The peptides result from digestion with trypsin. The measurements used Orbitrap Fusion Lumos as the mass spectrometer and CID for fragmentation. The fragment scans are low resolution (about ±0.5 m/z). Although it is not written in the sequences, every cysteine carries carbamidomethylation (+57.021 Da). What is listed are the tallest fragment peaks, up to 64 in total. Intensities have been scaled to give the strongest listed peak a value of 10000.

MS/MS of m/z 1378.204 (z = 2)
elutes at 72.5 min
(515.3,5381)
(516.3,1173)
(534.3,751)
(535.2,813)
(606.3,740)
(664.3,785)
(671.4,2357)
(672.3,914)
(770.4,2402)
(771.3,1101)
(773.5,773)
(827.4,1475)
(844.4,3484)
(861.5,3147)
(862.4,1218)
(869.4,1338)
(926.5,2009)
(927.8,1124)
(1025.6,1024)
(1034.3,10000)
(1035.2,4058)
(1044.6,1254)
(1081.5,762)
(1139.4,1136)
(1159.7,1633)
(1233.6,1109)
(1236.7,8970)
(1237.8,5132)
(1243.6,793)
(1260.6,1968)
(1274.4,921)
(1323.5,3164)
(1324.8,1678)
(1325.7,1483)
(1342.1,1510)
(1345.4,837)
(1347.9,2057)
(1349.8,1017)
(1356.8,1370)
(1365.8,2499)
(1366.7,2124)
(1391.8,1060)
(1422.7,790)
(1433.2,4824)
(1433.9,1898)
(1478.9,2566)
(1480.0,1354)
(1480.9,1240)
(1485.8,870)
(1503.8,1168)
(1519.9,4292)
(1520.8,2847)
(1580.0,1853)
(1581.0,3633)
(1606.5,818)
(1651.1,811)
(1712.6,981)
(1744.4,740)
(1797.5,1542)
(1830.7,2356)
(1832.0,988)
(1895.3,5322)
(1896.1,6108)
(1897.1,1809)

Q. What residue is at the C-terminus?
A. Arginine, symbol R.

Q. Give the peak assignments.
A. 515.3 -> y4, 671.4 -> y6 +GV, 770.4 -> y7 +V, 869.4 -> y8 +V, 926.5 -> y9 +G, 1025.6 -> y10 +V, 1236.7 -> y12 +PN, 1365.8 -> y13 +E, 1478.9 -> y14 +I, 1580.0 -> y15 +T, 1895.3 -> y18 +PFA, 861.5 -> b8, 1519.9 -> b14, 1347.9 -> y13-H2O, 844.4 -> b8-NH3, 1159.7 -> b11-NH3, 1260.6 -> b12-NH3, 516.3 -> y4 isotope, 672.3 -> y6 isotope, 771.3 -> y7 isotope, 862.4 -> b8 isotope, 1237.8 -> y12 isotope, 1366.7 -> y13 isotope, 1480.0 -> y14 isotope, 1520.8 -> b14 isotope, 1896.1 -> y18 isotope

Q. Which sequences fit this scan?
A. {"NDVLAANYPFATIEPNVGVVGVPDQR": "firm, 99%"}

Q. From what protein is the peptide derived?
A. Ribosome-binding ATPase YchF (ychF, U1F9G9), residues 25 to 50.

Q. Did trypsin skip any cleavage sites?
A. None were missed.

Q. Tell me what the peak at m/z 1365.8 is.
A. The ion observed at m/z 1365.8 is y13. It represents the last 13 residues (EPNVGVVGVPDQR), charge 1+.